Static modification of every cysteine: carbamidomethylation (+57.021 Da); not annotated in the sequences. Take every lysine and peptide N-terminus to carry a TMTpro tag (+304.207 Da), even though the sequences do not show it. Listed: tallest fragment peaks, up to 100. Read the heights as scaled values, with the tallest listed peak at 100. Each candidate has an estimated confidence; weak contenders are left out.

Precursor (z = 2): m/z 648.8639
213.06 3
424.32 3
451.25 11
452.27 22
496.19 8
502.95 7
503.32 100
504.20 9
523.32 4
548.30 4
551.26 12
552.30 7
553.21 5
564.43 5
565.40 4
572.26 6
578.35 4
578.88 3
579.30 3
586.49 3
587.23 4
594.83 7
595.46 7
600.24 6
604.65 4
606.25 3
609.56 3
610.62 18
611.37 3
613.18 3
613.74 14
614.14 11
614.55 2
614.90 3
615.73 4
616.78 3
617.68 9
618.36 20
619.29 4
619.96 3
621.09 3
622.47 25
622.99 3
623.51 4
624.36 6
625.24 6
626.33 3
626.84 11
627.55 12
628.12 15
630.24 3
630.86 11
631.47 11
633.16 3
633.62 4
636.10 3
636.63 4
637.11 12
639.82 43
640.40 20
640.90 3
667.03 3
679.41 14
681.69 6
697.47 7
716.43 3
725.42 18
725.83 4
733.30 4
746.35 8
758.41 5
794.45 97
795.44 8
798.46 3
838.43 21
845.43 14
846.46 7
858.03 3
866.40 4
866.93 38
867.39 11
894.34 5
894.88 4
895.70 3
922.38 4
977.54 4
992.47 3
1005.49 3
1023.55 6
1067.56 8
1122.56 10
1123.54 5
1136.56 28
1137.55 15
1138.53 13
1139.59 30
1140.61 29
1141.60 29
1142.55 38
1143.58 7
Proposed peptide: FVQDGATVR
Assignment confidence: confident, 99%
Intensity explained: 37%
Precursor neutral mass: 1295.713 Da
Termini: one end was not made by the enzyme
Order not shown by the fragments: G5-T7
Labelled peaks: 503.32: y5, 618.36: y6 +D, 746.35: y7 +Q, 845.43: y8 +V, 452.27: b1 +F, 551.26: b2 +V, 679.41: b3 +Q, 794.45: b4 +D, 1023.55: b7 +GAT, 1122.56: b8 +V, 600.24: y6-H2O, 1005.49: b7-H2O, 424.32: a1, 523.32: a2, 639.82: precursor-H2O(2+), 504.20: y5 M+1, 619.29: y6 M+1, 795.44: b4 M+1, 846.46: y8 M+1, 1123.54: b8 M+1

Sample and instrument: The biological material was derived from Streptomyces formicae. Experimental condition: material: whole-cell biomass; medium: SFM agar; time: 5 days growth. Peptides were generated by digestion with trypsin. Note that the data were acquired on Orbitrap Eclipse with CID fragmentation. Fragment masses are of low resolution, good to about 0.5 m/z.